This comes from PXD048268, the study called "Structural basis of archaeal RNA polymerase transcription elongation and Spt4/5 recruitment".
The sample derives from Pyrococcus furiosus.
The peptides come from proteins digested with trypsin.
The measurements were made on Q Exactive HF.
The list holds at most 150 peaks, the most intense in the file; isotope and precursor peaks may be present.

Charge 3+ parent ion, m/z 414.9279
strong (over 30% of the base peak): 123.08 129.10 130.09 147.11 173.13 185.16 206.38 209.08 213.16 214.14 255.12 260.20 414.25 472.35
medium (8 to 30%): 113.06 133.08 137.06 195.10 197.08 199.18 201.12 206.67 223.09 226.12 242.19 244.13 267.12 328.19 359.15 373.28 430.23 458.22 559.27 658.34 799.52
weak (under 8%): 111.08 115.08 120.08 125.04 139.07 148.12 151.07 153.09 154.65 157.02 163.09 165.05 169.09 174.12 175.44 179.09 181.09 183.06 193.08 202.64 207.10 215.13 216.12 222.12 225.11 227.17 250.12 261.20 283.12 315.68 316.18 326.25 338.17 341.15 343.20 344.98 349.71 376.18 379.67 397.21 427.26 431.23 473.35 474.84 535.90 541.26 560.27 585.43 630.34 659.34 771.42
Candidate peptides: {"SLDKDVLVILK": "confident"}
Modifications: none; Formula: C57H103N13O17; Calculated mass: 1241.7595 Da; Precursor mass error: +1.9 ppm; Share of listed intensity explained: 39%; Bond coverage: 8 of 10; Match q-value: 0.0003; From protein: Putative snRNP Sm-like protein (PF1542, Q8U0P4); Location: 12-22; Protein's organism: Pyrococcus furiosus; Observed mass: 1241.762 Da; Order not fixed by the main ion series: S1-L2, D3-K4
Peaks accounted for:
| m/z | ion |
|---|---|
| 147.11 | y1+ |
| 260.20 | y2+ |
| 373.28 | y3+ |
| 472.35 | y4+ |
| 585.43 | y5+ |
| 799.52 | y7+ |
| 201.12 | b2+ |
| 559.27 | b5+ |
| 658.34 | b6+ |
| 771.42 | b7+ |
| 130.09 | y1-NH3+ |
| 242.19 | y2-H2O+ |
| 541.26 | b5-H2O+ |
| 173.13 | a2+ |
| 328.19 | internal DVL |
| 343.20 | internal KDV |
| 359.15 | internal DKD |
| 458.22 | internal DKDV |
| 148.12 | y1+ 13C |
| 261.20 | y2+ 13C |
| 473.35 | y4+ 13C |
| 560.27 | b5+ 13C |
| 659.34 | b6+ 13C |